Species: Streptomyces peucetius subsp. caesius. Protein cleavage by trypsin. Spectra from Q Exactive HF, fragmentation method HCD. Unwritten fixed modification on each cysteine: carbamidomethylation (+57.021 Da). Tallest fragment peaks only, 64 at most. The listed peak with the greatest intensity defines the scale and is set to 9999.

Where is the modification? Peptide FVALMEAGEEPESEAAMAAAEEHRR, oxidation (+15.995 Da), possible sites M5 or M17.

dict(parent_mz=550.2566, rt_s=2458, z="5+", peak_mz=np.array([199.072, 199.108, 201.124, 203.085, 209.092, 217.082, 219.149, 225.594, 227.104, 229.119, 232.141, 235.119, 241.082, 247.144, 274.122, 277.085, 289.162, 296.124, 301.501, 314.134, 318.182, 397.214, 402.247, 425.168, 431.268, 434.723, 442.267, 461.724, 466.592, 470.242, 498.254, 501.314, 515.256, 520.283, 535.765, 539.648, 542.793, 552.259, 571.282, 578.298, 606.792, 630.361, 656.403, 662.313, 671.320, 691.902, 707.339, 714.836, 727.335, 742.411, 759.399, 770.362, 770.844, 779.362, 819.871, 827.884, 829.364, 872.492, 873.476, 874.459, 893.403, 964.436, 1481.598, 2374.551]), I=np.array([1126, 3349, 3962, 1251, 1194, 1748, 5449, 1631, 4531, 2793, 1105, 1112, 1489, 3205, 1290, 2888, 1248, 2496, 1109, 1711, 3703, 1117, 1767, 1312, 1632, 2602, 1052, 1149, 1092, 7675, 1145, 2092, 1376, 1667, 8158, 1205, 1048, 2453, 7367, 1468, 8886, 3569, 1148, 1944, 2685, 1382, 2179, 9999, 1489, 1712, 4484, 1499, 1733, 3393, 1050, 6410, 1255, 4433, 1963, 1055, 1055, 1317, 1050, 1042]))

What is seen for y9++ at 535.765, y11++ at 606.792 and y13++ at 714.836 fits M5 and does not fit M17. Result: site M5, FVALM[Oxidation]EAGEEPESEAAMAAAEEHRR.

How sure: 0.99
Assigned peaks: 714.836 [y13++]; 606.792 [y11++]; 535.765 [y9++]; 470.242 [y8++]; 571.282 [y10++]; 827.884 [y15++]; 219.149 [a2+]; 227.104 [EP internal]; 318.182 [b3+]; 779.362 [y14++]; 199.108 [EP-CO internal]; 247.144 [b2+]; 277.085 [M[Oxidation]E internal]; 671.320 [y12++]; 434.723 [y7++]; 296.124 [PES-H2O internal]; 552.259 [y15+++]; 707.339 [b6+]; 662.313 [y12-H2O++]; 217.082 [ES internal]; 770.844 [y14-NH3++]; 314.134 [PES internal]; 431.268 [b4+]; 770.362 [y14-H2O++]; 578.298 [b5+]; 964.436 [b9+]; 274.122 [AAM internal]; 203.085 [AM internal]; 209.092 [EP-H2O internal]; 461.724 [y8-NH3++]; 199.072 [ES-H2O internal]